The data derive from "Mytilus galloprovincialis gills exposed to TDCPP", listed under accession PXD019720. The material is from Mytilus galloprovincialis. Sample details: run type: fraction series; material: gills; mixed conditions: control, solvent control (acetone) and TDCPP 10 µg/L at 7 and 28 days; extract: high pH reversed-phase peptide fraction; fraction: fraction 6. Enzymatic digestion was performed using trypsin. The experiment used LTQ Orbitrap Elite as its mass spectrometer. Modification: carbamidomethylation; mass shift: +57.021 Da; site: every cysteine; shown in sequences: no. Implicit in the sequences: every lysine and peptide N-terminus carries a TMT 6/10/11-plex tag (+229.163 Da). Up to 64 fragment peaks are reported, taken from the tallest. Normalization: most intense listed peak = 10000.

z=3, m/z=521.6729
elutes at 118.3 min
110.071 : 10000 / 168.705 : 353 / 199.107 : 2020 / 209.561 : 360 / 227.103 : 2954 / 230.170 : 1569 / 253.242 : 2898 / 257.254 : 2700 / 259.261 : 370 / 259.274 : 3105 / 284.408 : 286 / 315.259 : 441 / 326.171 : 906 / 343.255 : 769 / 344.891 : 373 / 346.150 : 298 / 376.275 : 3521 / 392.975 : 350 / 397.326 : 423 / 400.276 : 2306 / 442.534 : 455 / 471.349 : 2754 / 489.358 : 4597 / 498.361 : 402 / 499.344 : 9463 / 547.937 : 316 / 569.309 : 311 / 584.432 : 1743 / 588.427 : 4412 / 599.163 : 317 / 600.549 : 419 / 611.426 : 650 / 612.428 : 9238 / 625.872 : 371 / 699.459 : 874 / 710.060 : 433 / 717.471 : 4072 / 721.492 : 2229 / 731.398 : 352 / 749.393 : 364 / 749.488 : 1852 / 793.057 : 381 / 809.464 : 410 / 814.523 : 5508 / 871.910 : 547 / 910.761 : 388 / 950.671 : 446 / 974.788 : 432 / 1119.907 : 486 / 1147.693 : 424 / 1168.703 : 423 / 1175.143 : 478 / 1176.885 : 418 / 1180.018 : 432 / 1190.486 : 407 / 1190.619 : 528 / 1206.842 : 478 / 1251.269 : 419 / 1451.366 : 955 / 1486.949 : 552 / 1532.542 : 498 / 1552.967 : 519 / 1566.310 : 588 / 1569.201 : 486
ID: IGVLHPEVLK - near certain
Modified residues: only the fixed ones
Error: +0.5 ppm
Explained intensity: 73%
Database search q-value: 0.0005
Protein match: Phenylalanyl-tRNA synthetase beta chain (MGAL_10B012203, A0A8B6DZJ3)
Residues: 281-290
Taxon: Mytilus galloprovincialis
Residues whose order the peaks leave open: none
Peak labels: 110.071 H immonium, 199.107 PE-28 internal, 227.103 PE internal, 230.170 whole tag, 315.259 a1, 326.171 PEV internal, 343.255 b1, 376.275 y1, 400.276 b2, 471.349 a3, 489.358 y2, 499.344 b3, 584.432 a4, 588.427 y3, 612.428 b4, 699.459 y4-18, 717.471 y4, 721.492 a5, 749.488 b5, 814.523 y5